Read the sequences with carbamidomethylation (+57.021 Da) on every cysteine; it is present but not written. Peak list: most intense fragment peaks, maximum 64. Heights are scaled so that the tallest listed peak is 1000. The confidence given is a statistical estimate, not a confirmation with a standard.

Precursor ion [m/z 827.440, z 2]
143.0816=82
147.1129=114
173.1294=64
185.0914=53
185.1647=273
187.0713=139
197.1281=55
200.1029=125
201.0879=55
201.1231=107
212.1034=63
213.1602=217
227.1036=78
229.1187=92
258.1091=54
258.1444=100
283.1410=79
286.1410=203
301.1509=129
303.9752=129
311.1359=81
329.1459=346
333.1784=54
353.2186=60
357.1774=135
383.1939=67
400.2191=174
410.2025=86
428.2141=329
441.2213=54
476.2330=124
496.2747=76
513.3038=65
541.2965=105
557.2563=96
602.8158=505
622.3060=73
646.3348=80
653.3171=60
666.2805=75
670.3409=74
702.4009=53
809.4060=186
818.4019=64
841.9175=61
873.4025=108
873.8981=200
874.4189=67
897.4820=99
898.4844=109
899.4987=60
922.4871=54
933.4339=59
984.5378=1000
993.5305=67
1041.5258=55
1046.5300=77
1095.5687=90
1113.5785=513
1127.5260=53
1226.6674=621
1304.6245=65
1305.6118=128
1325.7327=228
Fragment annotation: y1 +K at 147.1129, y4 +AEE at 476.2330, y6 +LL at 702.4009, y9 +PAN at 984.5378, y10 +E at 1113.5785, y11 +I at 1226.6674, y12 +V at 1325.7327, b2 +AA at 143.0816, b3 +G at 200.1029, b4 +E at 329.1459, b5 +V at 428.2141, b6 +I at 541.2965, b7 +E at 670.3409, y2-H2O at 258.1444, y10-H2O at 1095.5687, b4-H2O at 311.1359, b5-H2O at 410.2025, a4 at 301.1509, a5 at 400.2191, a6 at 513.3038, int. VI-CO at 185.1647, int. GE at 187.0713, int. AE at 201.0879, int. EV-CO at 201.1231, int. VI at 213.1602, int. EP at 227.1036, int. EV at 229.1187, int. AGE at 258.1091, int. PAN at 283.1410, int. GEV at 286.1410, int. AGEV at 357.1774
Suggested sequence: AAGEVIEPANLLAEEK
ID confidence: almost certain, 99%
Modifications: none
Molecular formula: C72H120N18O26
Calculated mass: 1652.8621 Da
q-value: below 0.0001
Source protein: V-type proton ATPase subunit D (ATP6V1D, P39942)
Position in protein: 225-240
Measured neutral mass: 1652.865 Da

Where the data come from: Sample organism: Bos taurus. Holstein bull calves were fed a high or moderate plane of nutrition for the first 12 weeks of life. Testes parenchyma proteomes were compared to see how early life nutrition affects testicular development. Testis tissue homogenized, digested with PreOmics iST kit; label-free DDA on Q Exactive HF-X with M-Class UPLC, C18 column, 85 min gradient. The sample: material: testes parenchyma. Proteolysis was carried out with trypsin. Frag. method: HCD.